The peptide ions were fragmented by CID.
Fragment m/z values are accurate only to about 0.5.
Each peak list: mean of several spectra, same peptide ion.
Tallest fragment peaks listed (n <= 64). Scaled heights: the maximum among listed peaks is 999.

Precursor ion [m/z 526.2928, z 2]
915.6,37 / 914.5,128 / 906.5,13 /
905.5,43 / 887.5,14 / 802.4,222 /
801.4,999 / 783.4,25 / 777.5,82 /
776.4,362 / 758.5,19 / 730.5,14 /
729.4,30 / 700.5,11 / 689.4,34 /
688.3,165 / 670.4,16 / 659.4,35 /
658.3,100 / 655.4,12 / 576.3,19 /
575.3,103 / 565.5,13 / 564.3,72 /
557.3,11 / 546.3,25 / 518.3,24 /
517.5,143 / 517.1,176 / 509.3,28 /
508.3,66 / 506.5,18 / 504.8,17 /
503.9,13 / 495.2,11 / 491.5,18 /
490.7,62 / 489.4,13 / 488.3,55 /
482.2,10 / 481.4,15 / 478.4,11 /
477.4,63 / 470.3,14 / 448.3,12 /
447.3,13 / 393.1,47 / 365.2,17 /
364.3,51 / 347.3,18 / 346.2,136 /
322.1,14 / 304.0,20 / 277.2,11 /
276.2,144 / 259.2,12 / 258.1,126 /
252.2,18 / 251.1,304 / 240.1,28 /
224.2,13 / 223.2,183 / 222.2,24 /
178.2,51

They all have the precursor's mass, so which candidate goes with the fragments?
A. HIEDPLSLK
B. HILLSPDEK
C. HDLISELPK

B

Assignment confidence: 99%
Fragment annotation: 223.2 = a(2) | 251.1 = b(2) | 258.1 = y(2)-H2O | 276.2 = y(2) | 346.2 = b(3)-H2O | 364.3 = b(3) | 365.2 = b(3) isotope | 477.4 = b(4) | 478.4 = b(4) isotope | 488.3 = y(4) | 489.4 = y(4) isotope | 517.1 = prec-H2O++ | 546.3 = b(5)-H2O | 564.3 = b(5) | 575.3 = y(5) | 576.3 = y(5) isotope | 688.3 = y(6) | 689.4 = y(6) isotope | 776.4 = b(7) | 777.5 = b(7) isotope | 783.4 = y(7)-H2O | 801.4 = y(7) | 802.4 = y(7) isotope | 905.5 = b(8) | 906.5 = b(8) isotope | 914.5 = y(8) | 915.6 = y(8) isotope